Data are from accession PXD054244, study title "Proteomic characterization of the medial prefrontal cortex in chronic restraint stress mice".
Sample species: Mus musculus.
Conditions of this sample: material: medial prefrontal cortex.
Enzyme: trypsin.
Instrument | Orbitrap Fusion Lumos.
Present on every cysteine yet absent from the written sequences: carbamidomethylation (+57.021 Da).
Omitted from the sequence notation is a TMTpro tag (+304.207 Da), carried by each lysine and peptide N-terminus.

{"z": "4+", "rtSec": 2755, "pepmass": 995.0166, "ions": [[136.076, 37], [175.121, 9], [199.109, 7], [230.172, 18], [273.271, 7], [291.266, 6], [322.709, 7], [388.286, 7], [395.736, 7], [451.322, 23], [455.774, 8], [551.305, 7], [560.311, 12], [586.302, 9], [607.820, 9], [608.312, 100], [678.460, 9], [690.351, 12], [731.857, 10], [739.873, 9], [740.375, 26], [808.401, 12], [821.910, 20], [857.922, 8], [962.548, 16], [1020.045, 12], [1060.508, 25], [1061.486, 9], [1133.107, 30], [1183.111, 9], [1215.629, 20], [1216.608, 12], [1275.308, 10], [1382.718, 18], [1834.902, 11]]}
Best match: RTPMFYNYTYAPEDTEVLRPYSNVSNLK (confidence 0.90)
Precursor error: +1.2 ppm
Bond coverage: 8 of 27
Species: Mus musculus
Assigned peaks:
136.076	Imm-Y
395.736	b4^2+
451.322	y1
607.820	b7^2+
678.460	y3
739.873	b9^2+
962.548	y14^2+
1020.045	y15^2+
1133.107	y17^2+